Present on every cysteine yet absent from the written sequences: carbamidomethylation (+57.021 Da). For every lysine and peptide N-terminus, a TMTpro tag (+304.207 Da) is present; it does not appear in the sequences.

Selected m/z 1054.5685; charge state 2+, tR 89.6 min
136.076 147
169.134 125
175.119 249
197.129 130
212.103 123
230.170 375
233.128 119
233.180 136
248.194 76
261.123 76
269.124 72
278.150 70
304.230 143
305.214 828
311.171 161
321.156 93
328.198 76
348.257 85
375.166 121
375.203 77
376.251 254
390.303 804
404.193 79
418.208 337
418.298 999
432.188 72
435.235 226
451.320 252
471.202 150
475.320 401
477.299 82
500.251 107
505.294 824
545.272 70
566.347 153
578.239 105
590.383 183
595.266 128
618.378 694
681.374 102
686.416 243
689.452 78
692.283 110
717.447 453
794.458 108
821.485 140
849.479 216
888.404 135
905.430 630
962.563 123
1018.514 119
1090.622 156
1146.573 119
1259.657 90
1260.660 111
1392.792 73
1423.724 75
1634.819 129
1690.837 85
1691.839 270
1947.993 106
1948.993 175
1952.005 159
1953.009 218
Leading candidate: LGPNYLQIPVNCPYR
Reliability: 99%
Other contenders: nothing close
Mods: only the fixed ones; Chemical formula: C90[13C]7H151N23[15N]2O25S; Monoisotopic mass: 2107.1209 Da; Bond coverage: 10 of 14; Measured neutral mass: 2107.122 Da; Residues the ladder does not order: P3-N4, P9-N11, P13-Y14
Peak assignments: 175.119: y1, 435.235: y3, 595.266: y4, 905.430: y7, 1018.514: y8, 1146.573: y9, 1259.657: y10, 1690.837: y14, 418.298: b1, 475.320: b2, 686.416: b4, 849.479: b5, 962.563: b6, 1090.622: b7, 321.156: y2-NH3, 418.208: y3-NH3, 578.239: y4-NH3, 692.283: y5-NH3, 888.404: y7-NH3, 390.303: a1, 821.485: a5, 169.134: int PV-CO, 197.129: int PV, 212.103: int PN, 233.128: int PY-CO, 261.123: int PY, 269.124: int GPN, 311.171: int PVN, 375.166: int PNY, 432.188: int GPNY, 471.202: int PVNC, 136.076: imm. Y, 305.214: whole tag, 1260.660: y10 M+1

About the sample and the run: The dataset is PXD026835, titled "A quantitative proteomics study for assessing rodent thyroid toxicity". The sample derives from Rattus norvegicus. Conditions of this sample: strain: Wistar (RjHan:WI), male; material: liver; fraction: 1. Digest: trypsin. Precursors were fragmented using HCD; instrument: Q Exactive HF.